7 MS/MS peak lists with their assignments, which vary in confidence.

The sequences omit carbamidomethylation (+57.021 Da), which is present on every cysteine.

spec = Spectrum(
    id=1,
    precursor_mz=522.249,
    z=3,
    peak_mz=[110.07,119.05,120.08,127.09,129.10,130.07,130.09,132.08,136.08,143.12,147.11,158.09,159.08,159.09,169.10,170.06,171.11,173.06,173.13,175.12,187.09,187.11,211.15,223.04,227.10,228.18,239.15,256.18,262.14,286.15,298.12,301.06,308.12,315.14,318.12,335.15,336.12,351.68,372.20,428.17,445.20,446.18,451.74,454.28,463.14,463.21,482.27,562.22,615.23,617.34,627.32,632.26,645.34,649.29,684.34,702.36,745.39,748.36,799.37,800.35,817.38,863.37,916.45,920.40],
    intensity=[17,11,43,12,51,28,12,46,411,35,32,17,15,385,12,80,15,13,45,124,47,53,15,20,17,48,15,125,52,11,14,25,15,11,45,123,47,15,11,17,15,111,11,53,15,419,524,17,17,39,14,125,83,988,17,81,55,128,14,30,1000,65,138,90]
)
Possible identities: no reliable match

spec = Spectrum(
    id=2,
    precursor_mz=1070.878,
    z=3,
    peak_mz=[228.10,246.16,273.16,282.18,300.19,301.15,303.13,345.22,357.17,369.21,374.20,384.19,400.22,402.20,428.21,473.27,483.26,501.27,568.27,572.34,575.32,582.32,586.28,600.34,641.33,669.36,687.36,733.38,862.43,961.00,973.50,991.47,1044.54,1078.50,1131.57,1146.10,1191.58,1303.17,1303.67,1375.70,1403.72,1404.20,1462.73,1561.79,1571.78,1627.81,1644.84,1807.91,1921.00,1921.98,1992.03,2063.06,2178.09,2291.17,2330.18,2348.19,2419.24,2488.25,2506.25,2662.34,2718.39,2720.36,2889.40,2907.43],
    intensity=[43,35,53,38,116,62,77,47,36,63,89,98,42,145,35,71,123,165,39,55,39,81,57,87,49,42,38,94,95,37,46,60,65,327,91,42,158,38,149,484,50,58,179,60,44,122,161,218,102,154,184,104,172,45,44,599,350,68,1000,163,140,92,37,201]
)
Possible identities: no reliable match

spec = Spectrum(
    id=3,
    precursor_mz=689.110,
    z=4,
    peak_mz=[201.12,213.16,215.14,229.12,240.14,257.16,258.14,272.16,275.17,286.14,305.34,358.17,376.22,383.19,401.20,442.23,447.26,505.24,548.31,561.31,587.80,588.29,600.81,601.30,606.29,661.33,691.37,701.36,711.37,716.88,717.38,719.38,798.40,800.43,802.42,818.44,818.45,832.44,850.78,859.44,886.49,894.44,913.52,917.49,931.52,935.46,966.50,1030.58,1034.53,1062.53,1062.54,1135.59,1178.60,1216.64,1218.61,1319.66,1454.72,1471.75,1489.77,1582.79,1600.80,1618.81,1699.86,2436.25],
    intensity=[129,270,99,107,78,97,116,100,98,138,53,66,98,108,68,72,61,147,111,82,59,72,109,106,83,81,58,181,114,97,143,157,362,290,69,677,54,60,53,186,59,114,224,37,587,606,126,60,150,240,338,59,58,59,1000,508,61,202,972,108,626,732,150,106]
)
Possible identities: not identified

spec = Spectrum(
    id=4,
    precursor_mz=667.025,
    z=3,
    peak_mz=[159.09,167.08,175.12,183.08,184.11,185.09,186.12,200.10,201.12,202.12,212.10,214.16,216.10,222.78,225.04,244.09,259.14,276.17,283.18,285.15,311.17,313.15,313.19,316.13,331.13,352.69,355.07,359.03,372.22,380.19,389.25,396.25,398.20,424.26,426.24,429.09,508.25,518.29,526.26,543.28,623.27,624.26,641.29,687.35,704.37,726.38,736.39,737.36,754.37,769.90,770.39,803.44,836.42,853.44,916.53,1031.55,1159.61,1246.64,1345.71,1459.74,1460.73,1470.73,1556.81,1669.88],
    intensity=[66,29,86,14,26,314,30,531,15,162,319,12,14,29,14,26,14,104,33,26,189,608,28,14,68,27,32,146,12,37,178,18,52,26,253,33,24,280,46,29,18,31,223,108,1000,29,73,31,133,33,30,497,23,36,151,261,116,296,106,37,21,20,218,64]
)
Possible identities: none found

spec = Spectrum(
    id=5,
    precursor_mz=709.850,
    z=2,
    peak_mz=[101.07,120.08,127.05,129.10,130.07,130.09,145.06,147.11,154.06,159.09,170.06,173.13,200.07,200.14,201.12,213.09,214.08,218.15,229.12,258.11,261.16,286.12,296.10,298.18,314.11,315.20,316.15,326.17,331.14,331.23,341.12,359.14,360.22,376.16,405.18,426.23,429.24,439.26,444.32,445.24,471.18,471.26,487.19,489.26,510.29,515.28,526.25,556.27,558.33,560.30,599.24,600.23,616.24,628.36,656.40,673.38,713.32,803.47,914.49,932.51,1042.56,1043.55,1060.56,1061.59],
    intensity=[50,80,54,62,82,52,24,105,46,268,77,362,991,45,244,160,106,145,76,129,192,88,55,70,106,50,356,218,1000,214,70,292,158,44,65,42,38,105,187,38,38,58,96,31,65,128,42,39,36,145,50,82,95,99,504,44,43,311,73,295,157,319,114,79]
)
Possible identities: unknown

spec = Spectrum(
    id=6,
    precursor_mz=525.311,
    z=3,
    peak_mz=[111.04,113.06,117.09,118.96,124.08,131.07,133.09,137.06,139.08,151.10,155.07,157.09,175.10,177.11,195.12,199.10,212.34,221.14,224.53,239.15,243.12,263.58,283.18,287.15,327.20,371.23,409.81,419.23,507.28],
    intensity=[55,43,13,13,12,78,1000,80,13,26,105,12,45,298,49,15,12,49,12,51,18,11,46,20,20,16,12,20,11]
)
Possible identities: no confident match

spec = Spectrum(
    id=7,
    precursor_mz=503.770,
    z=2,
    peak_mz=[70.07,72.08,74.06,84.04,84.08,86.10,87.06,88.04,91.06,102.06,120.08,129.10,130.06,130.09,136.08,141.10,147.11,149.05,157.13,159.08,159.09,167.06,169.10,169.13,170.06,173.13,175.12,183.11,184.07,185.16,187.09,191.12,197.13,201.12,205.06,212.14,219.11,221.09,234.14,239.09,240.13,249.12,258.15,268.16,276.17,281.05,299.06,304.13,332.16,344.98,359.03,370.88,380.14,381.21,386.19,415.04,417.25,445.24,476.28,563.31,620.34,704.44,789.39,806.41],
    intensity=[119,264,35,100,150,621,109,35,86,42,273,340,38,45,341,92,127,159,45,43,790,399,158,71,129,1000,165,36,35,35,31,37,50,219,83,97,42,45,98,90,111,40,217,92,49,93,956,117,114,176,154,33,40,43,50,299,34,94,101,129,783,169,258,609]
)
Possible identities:
1. SLWGSSLTR, probability 90%
Peak labels: 175.12 (y1 +R) | 276.17 (y2 +T) | 476.28 (y4 +SL) | 563.31 (y5 +S) | 620.34 (y6 +G) | 806.41 (y7 +W) | 201.12 (b2 +SL) | 789.39 (y7-NH3) | 183.11 (b2-H2O) | 173.13 (a2) | 74.06 (immonium T) | 86.10 (immonium L/I) | 159.09 (immonium W)

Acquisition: organism=Verticillium dahliae JR2. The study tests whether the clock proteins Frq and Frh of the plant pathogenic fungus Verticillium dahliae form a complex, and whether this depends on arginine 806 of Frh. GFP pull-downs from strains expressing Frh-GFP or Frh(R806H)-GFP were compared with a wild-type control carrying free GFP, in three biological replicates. Proteolysis was carried out with trypsin. What were the spectra measured on? Q Exactive HF. Charge deconvolution was applied to those fragments whose charge was readable.